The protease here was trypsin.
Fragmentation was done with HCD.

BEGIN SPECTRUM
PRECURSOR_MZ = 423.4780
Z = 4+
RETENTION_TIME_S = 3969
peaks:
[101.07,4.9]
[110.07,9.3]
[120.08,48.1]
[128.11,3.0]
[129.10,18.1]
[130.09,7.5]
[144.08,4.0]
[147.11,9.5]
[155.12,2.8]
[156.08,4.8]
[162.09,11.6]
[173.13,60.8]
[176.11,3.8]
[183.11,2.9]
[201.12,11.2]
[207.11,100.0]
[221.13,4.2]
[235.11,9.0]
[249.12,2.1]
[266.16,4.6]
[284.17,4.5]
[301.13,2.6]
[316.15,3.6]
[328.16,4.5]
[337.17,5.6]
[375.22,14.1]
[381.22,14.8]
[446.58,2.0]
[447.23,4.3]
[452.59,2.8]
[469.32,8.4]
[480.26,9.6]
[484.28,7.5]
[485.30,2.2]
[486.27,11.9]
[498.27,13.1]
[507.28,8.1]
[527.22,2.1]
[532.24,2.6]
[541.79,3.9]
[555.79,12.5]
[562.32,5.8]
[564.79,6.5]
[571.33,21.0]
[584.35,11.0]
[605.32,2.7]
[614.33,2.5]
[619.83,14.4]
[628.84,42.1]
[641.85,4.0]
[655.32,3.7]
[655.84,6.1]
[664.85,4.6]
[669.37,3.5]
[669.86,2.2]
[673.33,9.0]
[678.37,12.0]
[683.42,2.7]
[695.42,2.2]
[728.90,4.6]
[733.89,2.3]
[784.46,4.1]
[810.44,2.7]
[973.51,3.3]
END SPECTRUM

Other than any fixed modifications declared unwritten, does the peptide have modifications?
Negative.

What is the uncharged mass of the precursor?
The neutral mass is 1689.883 Da, from (m/z − 1.00728) × 4.

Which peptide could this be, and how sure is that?
SFTVDIRAKPEYHK
Conf.: 0.99

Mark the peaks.
147.11 y1; 284.17 y2; 447.23 y3; 673.33 y5; 337.17 y5^2+; 571.33 y9^2+; 381.22 y9^3+; 628.84 y10^2+; 678.37 y11^2+; 452.59 y11^3+; 728.90 y12^2+; 486.27 y12^3+; 235.11 b2; 129.10 y1-18; 130.09 y1-17; 266.16 y2-18; 655.32 y5-18; 328.16 y5-18^2+; 562.32 y9-18^2+; 619.83 y10-18^2+; 669.37 y11-18^2+; 669.86 y11-17^2+; 532.24 b5-18; 614.33 b11-17^2+; 207.11 a2; 173.13 internal-TV-28; 183.11 internal-TV-18; 201.12 internal-TV; 221.13 internal-FT-28; 249.12 internal-FT; 301.13 internal-YH; 316.15 internal-TVD; 469.32 internal-IRAK; 527.22 internal-PEYH; 110.07 imm. H; 120.08 imm. F

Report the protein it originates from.
Vigilin (HDLBP, Q00341), residues 727 to 740.